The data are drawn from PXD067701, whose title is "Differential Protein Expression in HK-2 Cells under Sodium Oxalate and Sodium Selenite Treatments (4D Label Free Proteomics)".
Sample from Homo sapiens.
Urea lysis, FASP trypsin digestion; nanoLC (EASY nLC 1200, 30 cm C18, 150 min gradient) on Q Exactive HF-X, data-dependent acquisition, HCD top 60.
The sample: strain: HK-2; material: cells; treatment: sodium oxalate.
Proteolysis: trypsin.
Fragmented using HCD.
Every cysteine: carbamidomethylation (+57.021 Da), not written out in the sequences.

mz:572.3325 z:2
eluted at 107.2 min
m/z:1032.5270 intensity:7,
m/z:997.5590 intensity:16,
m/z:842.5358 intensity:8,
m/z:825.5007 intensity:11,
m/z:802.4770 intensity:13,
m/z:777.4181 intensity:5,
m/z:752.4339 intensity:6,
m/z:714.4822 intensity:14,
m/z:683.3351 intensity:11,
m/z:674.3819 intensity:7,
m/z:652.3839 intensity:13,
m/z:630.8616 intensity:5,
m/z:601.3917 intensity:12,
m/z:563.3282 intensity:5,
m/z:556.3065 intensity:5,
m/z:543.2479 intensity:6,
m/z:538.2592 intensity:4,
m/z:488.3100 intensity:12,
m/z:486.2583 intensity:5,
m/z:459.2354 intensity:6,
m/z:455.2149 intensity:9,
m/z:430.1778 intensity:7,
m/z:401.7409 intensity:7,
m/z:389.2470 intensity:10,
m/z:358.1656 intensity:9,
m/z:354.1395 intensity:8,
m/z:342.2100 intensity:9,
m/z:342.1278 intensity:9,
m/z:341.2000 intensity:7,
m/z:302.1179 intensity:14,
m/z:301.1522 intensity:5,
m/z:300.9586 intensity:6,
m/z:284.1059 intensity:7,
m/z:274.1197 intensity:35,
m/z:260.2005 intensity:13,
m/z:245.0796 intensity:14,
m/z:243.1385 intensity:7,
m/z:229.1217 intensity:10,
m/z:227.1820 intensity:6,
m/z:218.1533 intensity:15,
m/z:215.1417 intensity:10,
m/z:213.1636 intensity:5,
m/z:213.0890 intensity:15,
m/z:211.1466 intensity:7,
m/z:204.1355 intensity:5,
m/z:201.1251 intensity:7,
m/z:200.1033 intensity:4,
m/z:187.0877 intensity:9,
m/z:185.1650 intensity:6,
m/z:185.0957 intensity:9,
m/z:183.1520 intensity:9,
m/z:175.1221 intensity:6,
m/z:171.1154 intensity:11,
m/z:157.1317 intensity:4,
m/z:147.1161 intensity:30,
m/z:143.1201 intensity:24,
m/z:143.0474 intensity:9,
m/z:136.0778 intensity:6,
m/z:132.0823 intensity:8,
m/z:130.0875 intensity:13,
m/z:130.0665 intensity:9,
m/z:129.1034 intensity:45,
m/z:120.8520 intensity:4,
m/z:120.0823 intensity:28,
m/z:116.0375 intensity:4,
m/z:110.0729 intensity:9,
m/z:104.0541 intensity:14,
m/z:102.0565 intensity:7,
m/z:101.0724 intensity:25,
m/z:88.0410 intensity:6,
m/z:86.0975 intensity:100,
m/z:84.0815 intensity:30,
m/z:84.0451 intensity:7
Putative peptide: DWQLIVELK, confident
Elemental formula: C54H86N12O15; Error: +14.8 ppm; Matched intensity: 50%; Cleavages seen: 7 of 8; Source protein: Eukaryotic translation initiation factor 5B (EIF5B, O60841); Measured neutral mass: 1142.650 Da; Cleavage: one end was not made by the enzyme; Order not fixed by the main ion series: D1-W2
Peak assignments: E-H2O immonium = 84.0451, K-NH3 immonium = 84.0815, L/I immonium = 86.0975, a1 = 88.0410, Q immonium = 101.0724, E immonium = 102.0565, y1-H2O = 129.1034, y1-NH3 = 130.0875, y1 = 147.1161, y2 = 260.2005, a2 = 274.1197, b2-H2O = 284.1059, b2 = 302.1179, y3 = 389.2470, b3 = 430.1778, y4 = 488.3100, b4 = 543.2479, precursor-H2O 2+ = 563.3282, y5 = 601.3917, y6 = 714.4822, y7-NH3 = 825.5007, y7 = 842.5358, b8 = 997.5590